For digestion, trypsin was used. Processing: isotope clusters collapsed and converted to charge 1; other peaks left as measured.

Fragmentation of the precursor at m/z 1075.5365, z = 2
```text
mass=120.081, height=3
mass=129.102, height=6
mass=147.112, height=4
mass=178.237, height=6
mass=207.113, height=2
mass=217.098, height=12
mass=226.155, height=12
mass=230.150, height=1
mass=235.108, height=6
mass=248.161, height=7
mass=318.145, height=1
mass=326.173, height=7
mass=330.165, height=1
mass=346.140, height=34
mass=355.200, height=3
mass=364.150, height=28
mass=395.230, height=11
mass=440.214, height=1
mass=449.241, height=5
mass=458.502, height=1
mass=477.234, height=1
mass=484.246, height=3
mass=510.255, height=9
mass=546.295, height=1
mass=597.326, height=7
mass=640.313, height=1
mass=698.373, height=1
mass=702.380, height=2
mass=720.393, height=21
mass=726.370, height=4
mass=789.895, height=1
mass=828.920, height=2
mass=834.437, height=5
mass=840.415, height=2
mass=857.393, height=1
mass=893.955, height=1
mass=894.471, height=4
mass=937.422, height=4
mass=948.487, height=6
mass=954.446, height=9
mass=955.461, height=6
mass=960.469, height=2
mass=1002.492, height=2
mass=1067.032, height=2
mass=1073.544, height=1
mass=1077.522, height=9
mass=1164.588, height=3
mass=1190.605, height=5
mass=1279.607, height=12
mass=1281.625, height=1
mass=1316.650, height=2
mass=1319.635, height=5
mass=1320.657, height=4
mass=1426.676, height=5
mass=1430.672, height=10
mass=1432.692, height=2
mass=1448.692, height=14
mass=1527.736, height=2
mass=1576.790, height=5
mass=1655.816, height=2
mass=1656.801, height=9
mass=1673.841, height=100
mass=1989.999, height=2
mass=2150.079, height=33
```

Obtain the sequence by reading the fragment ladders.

Precursor neutral mass is 2149.058 Da (m/z 1075.5365, charge state 2+).

Stepping through the y ions from the C-terminus, beginning from water plus a proton (19.018):
y1 147.112: +128.094 = K
y2 248.161: +101.049 = T
y3 395.230: +147.069 = F
y4 510.255: +115.025 = D
y6 720.393: +210.138 = perhaps L/I + P (order unknown)
y7 834.437: +114.044 = N
y8 948.487: +114.050 = N
y9 1077.522: +129.035 = E
y10 1190.605: +113.083 = L/I
y11 1319.635: +129.030 = E
y12 1448.692: +129.057 = E
y13 1576.790: +128.098 = K
y14 1673.841: +97.051 = P
Last y ion to whole peptide (MH+): 476.22 = an unread stretch

Stepping through the b ions from the N-terminus, beginning from a proton (1.007):
b2 235.108: +234.101 = perhaps A + Y, or F + S, or H + P (order unknown)
b3 364.150: +129.042 = E
b4 477.234: +113.084 = L/I
b6 702.380: +225.146 = perhaps K + P (order unknown)
b8 960.469: +258.089 = possibly E + E
b9 1073.544: +113.075 = L/I
b ion 1430.672: +357.128 = an unread stretch
b ion 1527.736: +97.064 = P

Given the precursor mass, the b ion at 1527.736 and the y ion at 510.255 break bonds that are 113.08 apart: L/I

So far the sequence reads (234.101 Da)ELPKEELENNPLDFTK, with masses in place of the unread parts. L = Leu or Ile.

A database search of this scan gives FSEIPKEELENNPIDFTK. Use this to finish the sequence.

Gap 234.101 -> FS (234.100)
The whole peptide comes to 2149.058 Da, against 2149.058 measured.

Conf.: very high, 99%
Peaks accounted for: immonium F (120.081), y1-H2O (129.102), y1 (147.112), a2 (207.113), b2-H2O (217.098), internal-PK (226.155), y2-H2O (230.150), b2 (235.108), y2 (248.161), internal-PID (326.173), internal-SEI (330.165), b3-H2O (346.140), internal-PKE (355.200), b3 (364.150), y3 (395.230), internal-NPID (440.214), a4 (449.241), b4 (477.234), y4 (510.255), internal-PKEEL (597.326), b6 (702.380), y6 (720.393), internal-PKEELE (726.370), y14-NH3++ (828.920), y7 (834.437), y8 (948.487), b8 (960.469), b17++ (1002.492), precursor-NH3++ (1067.032), b9 (1073.544), y9 (1077.522), y10 (1190.605), b11 (1316.650), y11 (1319.635), b12 (1430.672), y12 (1448.692), b13 (1527.736), y13 (1576.790), y14-H2O (1655.816), y14-NH3 (1656.801), y14 (1673.841), precursor (2150.079)